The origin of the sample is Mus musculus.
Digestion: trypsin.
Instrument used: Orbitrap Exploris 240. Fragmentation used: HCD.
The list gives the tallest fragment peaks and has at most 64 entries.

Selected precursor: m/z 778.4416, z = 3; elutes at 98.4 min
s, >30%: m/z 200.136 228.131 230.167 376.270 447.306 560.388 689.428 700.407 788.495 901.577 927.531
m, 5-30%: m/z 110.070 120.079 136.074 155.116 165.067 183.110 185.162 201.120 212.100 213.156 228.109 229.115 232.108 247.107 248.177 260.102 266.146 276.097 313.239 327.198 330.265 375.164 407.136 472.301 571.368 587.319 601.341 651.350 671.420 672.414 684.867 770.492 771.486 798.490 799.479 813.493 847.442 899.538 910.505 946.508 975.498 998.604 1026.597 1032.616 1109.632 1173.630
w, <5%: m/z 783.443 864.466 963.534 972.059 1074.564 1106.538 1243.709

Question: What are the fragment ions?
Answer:
185.162: int(LV-28)
200.136: a2
201.120: int(EV-28)
213.156: int(LV)
228.131: b2
229.115: int(EV)
230.167: intact tag
232.108: int(QM-28)
247.107: int(VM(+15.99))
260.102: int(QM)
276.097: int(M(+15.99)Q)
327.198: b3
375.164: int(VM(+15.99)Q)
376.270: y1
407.136: int(M(+15.99)QM)
447.306: y2
472.301: int(NK(+229.16))
560.388: y3
571.368: int(VNK(+229.16))
587.319: b8^2
601.341: int(NK(+229.16)E)
651.350: b9^2
671.420: y4-18
689.428: y4
700.407: int(VNK(+229.16)E)
770.492: a5
788.495: y5
798.490: b5
899.538: a6
901.577: y6
910.505: b6-17
927.531: b6
998.604: a7
1026.597: b7
1032.616: y7
1109.632: b8-64
1173.630: b8
1243.709: y9-64

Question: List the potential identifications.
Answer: NLVNK(+229.16)EVM(+15.99)QMLVELAK(+229.16) [very strong, 99%]

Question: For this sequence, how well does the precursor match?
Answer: The computed m/z is 778.4494; the error is therefore -10.0 ppm.